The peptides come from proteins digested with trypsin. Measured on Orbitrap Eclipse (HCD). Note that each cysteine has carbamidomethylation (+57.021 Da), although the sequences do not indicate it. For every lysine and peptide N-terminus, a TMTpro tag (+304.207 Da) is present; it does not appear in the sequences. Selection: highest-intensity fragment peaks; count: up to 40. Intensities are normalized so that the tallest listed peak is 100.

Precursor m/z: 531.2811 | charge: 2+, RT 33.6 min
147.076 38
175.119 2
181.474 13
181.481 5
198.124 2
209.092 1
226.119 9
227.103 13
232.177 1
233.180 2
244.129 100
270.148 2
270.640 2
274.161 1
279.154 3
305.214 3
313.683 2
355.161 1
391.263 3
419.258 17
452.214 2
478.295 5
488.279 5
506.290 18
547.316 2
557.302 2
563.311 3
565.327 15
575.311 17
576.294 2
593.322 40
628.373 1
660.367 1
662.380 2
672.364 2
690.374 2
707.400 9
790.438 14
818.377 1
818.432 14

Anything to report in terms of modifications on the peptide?
No, there is none to report.

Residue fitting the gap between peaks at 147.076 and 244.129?
The residue matching the gap of 97.053 is proline (P), residue mass 97.053.

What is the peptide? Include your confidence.
  NSSPQPQ - 99%

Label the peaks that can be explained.
147.08 (y1), 244.13 (y2), 419.26 (b1), 506.29 (b2), 593.32 (b3), 690.37 (b4), 818.43 (b5), 226.12 (y2-H2O), 227.10 (y2-NH3), 355.16 (y3-NH3), 452.21 (y4-NH3), 488.28 (b2-H2O), 575.31 (b3-H2O), 576.29 (b3-NH3), 672.36 (b4-H2O), 391.26 (a1), 478.30 (a2), 565.33 (a3), 662.38 (a4), 790.44 (a5), 305.21 (tag ion)

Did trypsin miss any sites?
No site was missed.

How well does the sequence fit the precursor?
m/z calculated: 531.2810. Resulting error: +0.3 ppm.